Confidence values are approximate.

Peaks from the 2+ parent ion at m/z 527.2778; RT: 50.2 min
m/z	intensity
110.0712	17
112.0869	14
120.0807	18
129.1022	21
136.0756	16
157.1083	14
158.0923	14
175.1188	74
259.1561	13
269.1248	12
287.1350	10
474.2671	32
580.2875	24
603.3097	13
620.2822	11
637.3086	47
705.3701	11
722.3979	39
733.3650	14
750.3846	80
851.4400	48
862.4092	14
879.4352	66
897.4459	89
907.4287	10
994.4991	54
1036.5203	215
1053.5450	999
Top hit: RFFEGIER
ID confidence: very high, 99%
Mods: none
Molecular formula: C48H72N14O13
Precursor error: +0.7 ppm
Intensity explained: 75%
Bond coverage: 5 of 7
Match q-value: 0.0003
Peak identities: imm(R-NH3) 112.0869 | imm(F) 120.0807 | y1-H2O 157.1083 | y1-NH3 158.0923 | y1 175.1188 | y2-NH3 287.1350 | y4 474.2671 | b4 580.2875 | y5 603.3097 | b5-NH3 620.2822 | b5 637.3086 | b6-NH3 733.3650 | a7 851.4400 | b7-NH3 862.4092 | b7 879.4352 | y7 897.4459 | p 1053.5450

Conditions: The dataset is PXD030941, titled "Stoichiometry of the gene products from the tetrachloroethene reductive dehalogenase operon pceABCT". Digest: trypsin. Instrument | Orbitrap Exploris 480.